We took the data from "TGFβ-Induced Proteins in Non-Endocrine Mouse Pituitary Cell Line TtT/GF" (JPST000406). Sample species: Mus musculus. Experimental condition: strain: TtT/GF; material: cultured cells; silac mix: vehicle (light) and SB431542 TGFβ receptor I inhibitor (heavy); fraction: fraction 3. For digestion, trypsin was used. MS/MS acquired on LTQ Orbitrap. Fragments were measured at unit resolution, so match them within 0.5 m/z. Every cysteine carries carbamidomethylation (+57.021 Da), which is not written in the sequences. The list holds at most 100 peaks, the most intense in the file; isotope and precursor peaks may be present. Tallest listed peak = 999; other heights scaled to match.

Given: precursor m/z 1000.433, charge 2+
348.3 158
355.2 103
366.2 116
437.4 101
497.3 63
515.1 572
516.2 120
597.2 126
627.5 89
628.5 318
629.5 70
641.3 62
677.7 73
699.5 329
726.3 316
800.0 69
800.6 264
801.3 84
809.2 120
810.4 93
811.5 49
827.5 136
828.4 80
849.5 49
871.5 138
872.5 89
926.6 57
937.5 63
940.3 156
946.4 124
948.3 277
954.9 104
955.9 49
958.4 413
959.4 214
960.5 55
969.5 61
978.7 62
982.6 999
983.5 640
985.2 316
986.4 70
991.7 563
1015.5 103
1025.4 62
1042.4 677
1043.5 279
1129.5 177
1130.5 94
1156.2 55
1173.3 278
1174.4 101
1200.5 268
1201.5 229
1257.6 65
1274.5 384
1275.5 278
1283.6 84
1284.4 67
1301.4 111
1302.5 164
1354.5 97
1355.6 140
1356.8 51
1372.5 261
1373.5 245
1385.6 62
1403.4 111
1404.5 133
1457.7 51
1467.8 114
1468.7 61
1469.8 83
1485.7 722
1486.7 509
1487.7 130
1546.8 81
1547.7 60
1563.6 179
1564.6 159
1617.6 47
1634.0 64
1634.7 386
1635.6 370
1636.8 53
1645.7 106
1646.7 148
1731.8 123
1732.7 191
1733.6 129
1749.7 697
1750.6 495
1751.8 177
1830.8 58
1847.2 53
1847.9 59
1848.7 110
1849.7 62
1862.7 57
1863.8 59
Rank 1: HLDACETMGNATAICSDK[Label:13C(6)]
Chance of being right: 99%
Modified residues: a heavy SILAC label on K18
Theoretical neutral mass: 1998.8541 Da
Cleavages seen: 15 of 17
Observed mass: 1998.851 Da
Order not fixed by the main ion series: T7-M8, D17-K18
Fragment assignments:
mz,ion
355.2,y3
366.2,b3
497.3,y4-H2O
515.1,y4
516.2,y4 13C
597.2,b5
699.5,y6
726.3,b6
871.5,y8
872.5,y8 13C
940.3,b8-H2O
958.4,b8
959.4,b8 13C
991.7,parent-H2O^2
1015.5,b9
1025.4,y10-NH3
1042.4,y10
1043.5,y10 13C
1129.5,b10
1130.5,b10 13C
1200.5,b11
1201.5,b11 13C
1257.6,y12-NH3
1274.5,y12
1275.5,y12 13C
1283.6,b12-H2O
1301.4,b12
1354.5,b13-H2O
1372.5,b13
1373.5,b13 13C
1385.6,y13-H2O
1457.7,a14
1485.7,b14
1486.7,b14 13C
1563.6,y14
1564.6,y14 13C
1634.7,y15
1635.6,y15 13C
1645.7,b15
1732.7,b16
1733.6,b16 13C
1749.7,y16
1750.6,y16 13C
1830.8,b17-NH3
1862.7,y17
1863.8,y17 13C